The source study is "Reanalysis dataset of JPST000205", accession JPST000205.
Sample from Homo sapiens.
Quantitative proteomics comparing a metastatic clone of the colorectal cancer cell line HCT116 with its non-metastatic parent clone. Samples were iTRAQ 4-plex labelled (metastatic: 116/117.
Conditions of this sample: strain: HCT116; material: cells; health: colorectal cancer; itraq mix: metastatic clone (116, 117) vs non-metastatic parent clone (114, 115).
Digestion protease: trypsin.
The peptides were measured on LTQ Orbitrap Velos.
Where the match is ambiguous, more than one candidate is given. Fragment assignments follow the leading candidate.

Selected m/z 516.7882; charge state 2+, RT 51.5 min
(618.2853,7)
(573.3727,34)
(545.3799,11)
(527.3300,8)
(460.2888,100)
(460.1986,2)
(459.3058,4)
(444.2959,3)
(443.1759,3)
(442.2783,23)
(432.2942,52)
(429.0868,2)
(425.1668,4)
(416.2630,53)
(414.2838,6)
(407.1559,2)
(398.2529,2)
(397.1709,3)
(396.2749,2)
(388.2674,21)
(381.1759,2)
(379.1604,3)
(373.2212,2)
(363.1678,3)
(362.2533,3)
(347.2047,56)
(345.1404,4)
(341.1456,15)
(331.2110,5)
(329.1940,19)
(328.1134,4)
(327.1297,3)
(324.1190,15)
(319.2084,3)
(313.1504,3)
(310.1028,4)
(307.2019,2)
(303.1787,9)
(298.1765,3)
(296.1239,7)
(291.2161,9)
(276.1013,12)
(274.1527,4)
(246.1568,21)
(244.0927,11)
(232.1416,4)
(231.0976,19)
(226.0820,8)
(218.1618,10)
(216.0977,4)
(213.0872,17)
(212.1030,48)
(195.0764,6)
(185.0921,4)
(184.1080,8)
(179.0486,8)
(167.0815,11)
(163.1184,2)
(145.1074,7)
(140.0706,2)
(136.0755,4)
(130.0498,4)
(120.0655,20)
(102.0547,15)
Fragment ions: 120.0655 (y1) | 460.1986 (y4) | 246.1568 (b1) | 347.2047 (b2) | 460.2888 (b3) | 573.3727 (b4) | 102.0547 (y1-H2O) | 231.0976 (y2-H2O) | 345.1404 (y3-H2O) | 443.1759 (y4-NH3) | 329.1940 (b2-H2O) | 442.2783 (b3-H2O) | 218.1618 (a1) | 319.2084 (a2) | 432.2942 (a3) | 545.3799 (a4) | 184.1080 (internal-PN-CO) | 212.1030 (internal-PN) | 216.0977 (internal-NE-CO) | 226.0820 (internal-NE-H2O) | 244.0927 (internal-NE) | 341.1456 (internal-PNE)
Possible sequences:
1. [+144.1021]-TTLLPNET - very likely, 90%
Precursor mass error: -0.2 ppm; Bond coverage: 5 of 7; Protein's organism: Homo sapiens; Order not fixed by the main ion series: P5-E7